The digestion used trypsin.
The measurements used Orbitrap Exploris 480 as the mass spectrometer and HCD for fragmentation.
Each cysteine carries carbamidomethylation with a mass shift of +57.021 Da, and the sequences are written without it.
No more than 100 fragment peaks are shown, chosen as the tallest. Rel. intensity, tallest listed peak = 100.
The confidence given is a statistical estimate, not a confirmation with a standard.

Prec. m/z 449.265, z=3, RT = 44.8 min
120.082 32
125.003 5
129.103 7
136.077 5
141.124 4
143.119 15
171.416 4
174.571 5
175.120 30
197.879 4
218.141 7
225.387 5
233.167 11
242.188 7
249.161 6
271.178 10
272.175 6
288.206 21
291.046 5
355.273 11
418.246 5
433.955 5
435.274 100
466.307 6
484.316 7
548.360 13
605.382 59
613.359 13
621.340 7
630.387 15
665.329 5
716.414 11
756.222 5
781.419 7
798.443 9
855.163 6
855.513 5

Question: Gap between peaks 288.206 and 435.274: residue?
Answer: They sit 147.068 apart, and that matches phenylalanine (F) (residue mass 147.068).

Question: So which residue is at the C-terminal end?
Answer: That is arginine (R).

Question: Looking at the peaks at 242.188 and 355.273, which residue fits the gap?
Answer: Peak-to-peak difference 113.085; matches leucine or isoleucine (L/I), residue mass 113.084.

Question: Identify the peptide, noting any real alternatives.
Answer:
1. KLLEEQGIFLR (almost certain)

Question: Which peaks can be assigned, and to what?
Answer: 175.120 = y1 +R | 288.206 = y2 +L | 435.274 = y3 +F | 218.141 = y3(2+) | 548.360 = y4 +I | 605.382 = y5 +G | 242.188 = b2 +KL | 355.273 = b3 +L | 484.316 = b4 +E | 613.359 = b5 +E | 798.443 = b7 +QG | 271.178 = y2-NH3 | 418.246 = y3-NH3 | 716.414 = y6-NH3 | 466.307 = b4-H2O | 781.419 = b7-NH3 | 120.082 = imm(F)

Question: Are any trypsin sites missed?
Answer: Number missed: 1, directly after K1.

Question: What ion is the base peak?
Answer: The signal at m/z 435.274 is annotated y3: the last 3 residues (FLR), charge 1+.

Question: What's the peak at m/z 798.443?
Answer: The ion b7 accounts for m/z 798.443: the first 7 residues (KLLEEQG), charge 1+.